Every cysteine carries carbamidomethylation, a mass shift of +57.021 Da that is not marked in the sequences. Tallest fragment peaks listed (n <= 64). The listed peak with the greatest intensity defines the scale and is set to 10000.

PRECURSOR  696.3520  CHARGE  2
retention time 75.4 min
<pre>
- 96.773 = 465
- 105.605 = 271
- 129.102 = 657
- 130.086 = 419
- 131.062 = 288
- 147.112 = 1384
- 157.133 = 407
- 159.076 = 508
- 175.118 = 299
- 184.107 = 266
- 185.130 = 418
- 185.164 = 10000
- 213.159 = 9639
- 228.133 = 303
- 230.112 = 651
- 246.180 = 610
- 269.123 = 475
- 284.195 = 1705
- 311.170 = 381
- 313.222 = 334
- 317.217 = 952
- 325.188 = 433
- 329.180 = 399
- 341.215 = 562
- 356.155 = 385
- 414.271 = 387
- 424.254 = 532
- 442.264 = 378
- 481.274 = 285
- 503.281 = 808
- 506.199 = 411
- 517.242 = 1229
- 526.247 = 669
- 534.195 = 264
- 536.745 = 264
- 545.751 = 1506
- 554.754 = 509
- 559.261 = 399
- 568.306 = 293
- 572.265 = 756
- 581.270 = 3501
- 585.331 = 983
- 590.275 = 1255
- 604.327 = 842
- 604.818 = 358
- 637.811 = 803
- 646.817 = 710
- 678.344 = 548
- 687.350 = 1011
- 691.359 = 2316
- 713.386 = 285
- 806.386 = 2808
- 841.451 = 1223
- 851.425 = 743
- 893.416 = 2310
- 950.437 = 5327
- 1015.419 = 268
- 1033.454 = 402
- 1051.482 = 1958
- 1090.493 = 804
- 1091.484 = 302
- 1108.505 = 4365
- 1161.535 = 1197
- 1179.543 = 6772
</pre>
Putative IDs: {"VLAGTGSN[Deamidated]STGEAVK": 0.99}
Formula: C57H98N16O24; Backbone bonds with an ion: 13 of 14; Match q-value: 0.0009; Precursor neutral mass: 1390.689 Da
Labelled peaks:
185.164 → a2
213.159 → b2
1179.543 → y13
950.437 → y10
1108.505 → y12
581.270 → y13-H2O++
806.386 → y8
691.359 → y7
893.416 → y9
1051.482 → y11
284.195 → b3
545.751 → y12-H2O++
147.112 → y1
590.275 → y13++
517.242 → y11-H2O++
1161.535 → y13-H2O
687.350 → p-H2O++
317.217 → y3
604.327 → y6
503.281 → y5
1090.493 → y12-H2O
637.811 → y14-H2O++
646.817 → y14++
526.247 → y11++
129.102 → y1-H2O
230.112 → int(AGT)
246.180 → y2
341.215 → b4
424.254 → b5-H2O
554.754 → y12++
159.076 → int(GT)
130.086 → y1-NH3
185.130 → int(LA)
157.133 → int(LA-CO)
414.271 → a5
442.264 → b5
313.222 → a4
1091.484 → y12-NH3
568.306 → b7-H2O
481.274 → b6-H2O

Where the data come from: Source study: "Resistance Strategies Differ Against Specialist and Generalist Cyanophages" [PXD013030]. Experimental condition: organism: Synechococcus; treatment: cyanophage infection. Proteolytic enzyme: trypsin. Fragmentation by HCD; spectra measured on Q Exactive.